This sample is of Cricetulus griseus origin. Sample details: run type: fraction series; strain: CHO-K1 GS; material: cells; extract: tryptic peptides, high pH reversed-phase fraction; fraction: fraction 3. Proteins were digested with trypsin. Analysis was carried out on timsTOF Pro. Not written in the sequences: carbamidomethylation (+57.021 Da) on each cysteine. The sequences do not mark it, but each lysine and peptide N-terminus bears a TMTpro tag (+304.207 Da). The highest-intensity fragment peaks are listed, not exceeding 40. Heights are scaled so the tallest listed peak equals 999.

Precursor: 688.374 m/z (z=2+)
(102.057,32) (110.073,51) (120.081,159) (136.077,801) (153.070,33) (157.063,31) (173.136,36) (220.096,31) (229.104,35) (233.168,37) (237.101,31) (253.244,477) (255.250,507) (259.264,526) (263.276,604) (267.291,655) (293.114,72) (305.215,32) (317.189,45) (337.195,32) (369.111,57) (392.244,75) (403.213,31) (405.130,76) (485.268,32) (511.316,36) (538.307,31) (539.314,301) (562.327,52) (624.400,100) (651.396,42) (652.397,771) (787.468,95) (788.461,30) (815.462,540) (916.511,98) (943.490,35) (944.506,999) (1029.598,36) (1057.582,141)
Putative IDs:
#1 SFLYEIVSN - 0.98
Calculated mass: 1374.7356 Da
Bonds covered: 7 of 8
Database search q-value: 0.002
Neutral mass: 1374.733 Da
Cleavage: one end was not made by the enzyme
Peak assignments: y2 at 220.096 | b1 at 392.244 | b2 at 539.314 | b3 at 652.397 | b4 at 815.462 | b5 at 944.506 | b6 at 1057.582 | a2 at 511.316 | a3 at 624.400 | a4 at 787.468 | a5 at 916.511 | a6 at 1029.598 | int(YE) at 293.114 | immonium F at 120.081 | immonium Y at 136.077 | cleaved tag at 305.215